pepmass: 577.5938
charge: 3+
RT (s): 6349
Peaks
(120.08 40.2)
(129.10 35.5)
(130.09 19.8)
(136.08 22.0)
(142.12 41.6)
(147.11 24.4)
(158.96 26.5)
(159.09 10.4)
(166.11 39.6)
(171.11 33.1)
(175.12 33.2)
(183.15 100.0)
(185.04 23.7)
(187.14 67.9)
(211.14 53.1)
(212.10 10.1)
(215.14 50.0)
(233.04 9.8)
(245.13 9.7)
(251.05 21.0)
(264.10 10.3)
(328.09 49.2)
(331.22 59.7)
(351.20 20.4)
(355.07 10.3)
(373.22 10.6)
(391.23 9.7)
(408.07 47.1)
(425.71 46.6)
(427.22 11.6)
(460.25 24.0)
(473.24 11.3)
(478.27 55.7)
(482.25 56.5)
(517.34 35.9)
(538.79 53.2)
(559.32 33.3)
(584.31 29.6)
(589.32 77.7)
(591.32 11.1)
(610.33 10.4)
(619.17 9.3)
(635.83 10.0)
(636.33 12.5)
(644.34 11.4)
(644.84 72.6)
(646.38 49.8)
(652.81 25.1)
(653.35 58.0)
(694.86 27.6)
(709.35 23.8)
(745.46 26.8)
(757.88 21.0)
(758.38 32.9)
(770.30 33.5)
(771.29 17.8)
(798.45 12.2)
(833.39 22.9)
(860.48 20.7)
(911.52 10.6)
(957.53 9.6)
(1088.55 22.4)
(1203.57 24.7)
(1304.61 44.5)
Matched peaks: y(1) 175.12, y(2) 331.22, y(2)++ 166.11, y(7)++ 425.71, y(8)++ 482.25, y(9)++ 538.79, y(10)++ 589.32, y(11)++ 653.35, y(7)-NH3 833.39, y(11)-H2O++ 644.34, y(11)-NH3++ 644.84, b(3)-H2O 408.07, a(2) 251.05, immonium F 120.08
First choice: EC[Methylthio]M[Oxidation]QTLLGFEADRR (confident, 99%)
Modified residues: methylthio (MMTS) blocking on C2 and oxidation on M3
Theoretical neutral mass: 1729.7586 Da
Precursor error: +0.6 ppm
Intensity explained: 33%
Order taken from the database: E1-M3, G8-D12

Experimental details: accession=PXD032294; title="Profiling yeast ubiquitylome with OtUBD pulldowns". The biological material was derived from Saccharomyces cerevisiae. Sample details: material: whole cell lysate, affinity pulldown eluate; medium: YPD; time: mid-exponential phase. Protease used: trypsin. Note that the instrument was Q Exactive.